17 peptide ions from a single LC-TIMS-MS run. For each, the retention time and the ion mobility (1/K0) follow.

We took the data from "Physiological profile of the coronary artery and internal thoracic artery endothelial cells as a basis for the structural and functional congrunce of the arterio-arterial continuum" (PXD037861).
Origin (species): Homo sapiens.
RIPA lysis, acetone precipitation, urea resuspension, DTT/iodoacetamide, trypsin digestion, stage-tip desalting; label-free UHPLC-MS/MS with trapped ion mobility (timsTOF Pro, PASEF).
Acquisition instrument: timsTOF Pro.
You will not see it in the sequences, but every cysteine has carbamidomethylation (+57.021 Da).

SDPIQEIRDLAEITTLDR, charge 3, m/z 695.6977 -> 1/K0 0.945, RT 41.3 min
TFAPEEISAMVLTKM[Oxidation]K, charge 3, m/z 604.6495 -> 1/K0 0.919, RT 33.6 min
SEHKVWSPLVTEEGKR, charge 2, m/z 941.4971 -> 1/K0 1.137, RT 13.8 min
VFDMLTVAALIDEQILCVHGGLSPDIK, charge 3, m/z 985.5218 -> 1/K0 1.226, RT 47.1 min
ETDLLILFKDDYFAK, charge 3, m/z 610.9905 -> 1/K0 0.927, RT 39.6 min
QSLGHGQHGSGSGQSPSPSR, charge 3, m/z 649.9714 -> 1/K0 0.864, RT 6.1 min
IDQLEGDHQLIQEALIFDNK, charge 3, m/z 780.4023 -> 1/K0 1.035, RT 34.5 min
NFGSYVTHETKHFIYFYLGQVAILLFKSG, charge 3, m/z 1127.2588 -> 1/K0 1.236, RT 46.9 min
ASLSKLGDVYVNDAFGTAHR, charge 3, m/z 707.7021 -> 1/K0 0.961, RT 37.8 min
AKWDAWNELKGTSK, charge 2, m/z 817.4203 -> 1/K0 1.081, RT 19.4 min
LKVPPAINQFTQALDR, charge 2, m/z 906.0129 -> 1/K0 1.150, RT 32.8 min
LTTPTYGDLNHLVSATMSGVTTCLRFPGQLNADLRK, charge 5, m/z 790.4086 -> 1/K0 1.056, RT 42.3 min
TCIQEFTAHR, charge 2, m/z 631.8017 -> 1/K0 0.954, RT 13.6 min
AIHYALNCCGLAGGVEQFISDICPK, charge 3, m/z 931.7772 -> 1/K0 1.022, RT 41.9 min
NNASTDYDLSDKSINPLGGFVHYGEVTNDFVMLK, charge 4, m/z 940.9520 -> 1/K0 1.125, RT 38.8 min
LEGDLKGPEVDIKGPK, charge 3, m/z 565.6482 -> 1/K0 0.870, RT 16.6 min
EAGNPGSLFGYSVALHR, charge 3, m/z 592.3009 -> 1/K0 0.930, RT 27.9 min